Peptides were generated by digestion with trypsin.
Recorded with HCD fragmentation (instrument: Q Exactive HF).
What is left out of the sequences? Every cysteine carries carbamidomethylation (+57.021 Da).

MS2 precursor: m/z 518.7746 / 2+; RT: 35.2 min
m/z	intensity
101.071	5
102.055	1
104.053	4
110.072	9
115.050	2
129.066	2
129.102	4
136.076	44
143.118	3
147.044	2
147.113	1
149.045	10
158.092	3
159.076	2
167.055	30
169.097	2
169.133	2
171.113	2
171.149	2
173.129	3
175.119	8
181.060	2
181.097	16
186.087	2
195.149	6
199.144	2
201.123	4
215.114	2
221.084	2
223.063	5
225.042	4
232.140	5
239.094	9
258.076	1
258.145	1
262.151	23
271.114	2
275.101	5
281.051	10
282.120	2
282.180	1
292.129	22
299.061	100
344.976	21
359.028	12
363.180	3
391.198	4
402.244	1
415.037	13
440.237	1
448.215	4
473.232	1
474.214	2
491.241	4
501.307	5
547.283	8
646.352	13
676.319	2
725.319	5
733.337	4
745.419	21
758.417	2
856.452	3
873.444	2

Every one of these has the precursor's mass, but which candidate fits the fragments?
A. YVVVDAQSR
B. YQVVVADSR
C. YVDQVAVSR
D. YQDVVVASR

YQVVVADSR (B).

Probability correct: 0.99
Marked peaks:
  101.071 Q immonium
  136.076 Y immonium
  158.092 y1-17
  175.119 y1
  262.151 y2
  275.101 b2-17
  292.129 b2
  391.198 b3
  448.215 y4
  547.283 y5
  646.352 y6
  745.419 y7
  856.452 y8-17